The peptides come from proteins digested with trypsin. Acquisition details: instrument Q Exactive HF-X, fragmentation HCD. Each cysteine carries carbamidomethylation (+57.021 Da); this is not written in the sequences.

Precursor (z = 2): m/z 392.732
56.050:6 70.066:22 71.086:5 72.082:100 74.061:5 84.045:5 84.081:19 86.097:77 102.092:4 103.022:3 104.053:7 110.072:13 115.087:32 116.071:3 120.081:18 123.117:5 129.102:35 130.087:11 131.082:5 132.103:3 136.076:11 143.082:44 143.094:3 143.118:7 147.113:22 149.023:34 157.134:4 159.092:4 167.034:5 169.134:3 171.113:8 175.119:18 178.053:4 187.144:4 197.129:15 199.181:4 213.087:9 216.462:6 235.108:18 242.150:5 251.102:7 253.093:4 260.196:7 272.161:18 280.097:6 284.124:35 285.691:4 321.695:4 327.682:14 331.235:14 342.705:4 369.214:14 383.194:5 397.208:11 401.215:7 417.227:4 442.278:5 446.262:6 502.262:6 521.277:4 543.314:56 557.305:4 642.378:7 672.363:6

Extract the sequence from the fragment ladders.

Precursor m/z 392.732, charge 2+, neutral mass 783.449 Da.

Start at 19.018 (water plus a proton) and follow the y series from the C-terminus:
y1 147.113: +128.095 = K
y2 260.196: +113.083 = L/I
y3 331.235: +71.039 = A
y4 446.262: +115.027 = D
y5 543.314: +97.052 = P
y6 642.378: +99.064 = V
Mass difference, last y ion to MH+: 142.08 = perhaps A + A

Series: b; read from: N-terminus; start: a proton (1.007):
b2 143.082: +142.075 = perhaps A + A
b3 242.150: +99.068 = V

Reading, N- to C-terminus: [gap 142.075]VPDALK (unresolved stretches are given as masses). L is written for L/I.

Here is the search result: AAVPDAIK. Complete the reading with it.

AA accounts for the 142.075 gap (calc. 142.074).
Its calculated mass is 783.449 Da, and the precursor gives 783.449.

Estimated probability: 99%
Peak assignments:
| m/z | ion |
|---|---|
| 72.082 | imm. V |
| 86.097 | imm. L/I |
| 543.314 | y5 |
| 143.082 | b2 |
| 129.102 | y1-H2O |
| 284.124 | int(PDA) |
| 115.087 | a2 |
| 147.113 | y1 |
| 70.066 | imm. P |
| 84.081 | imm. K-NH3 |
| 272.161 | y5²⁺ |
| 197.129 | int(VP) |
| 331.235 | y3 |
| 397.208 | int(PDAI) |
| 130.087 | y1-NH3 |
| 213.087 | int(PD) |
| 171.113 | int(AV) |
| 143.118 | int(AV-CO) |
| 642.378 | y6 |
| 260.196 | y2 |
| 446.262 | y4 |
| 383.194 | int(AVPD) |
| 242.150 | b3 |
| 321.695 | y6²⁺ |
| 169.134 | int(VP-CO) |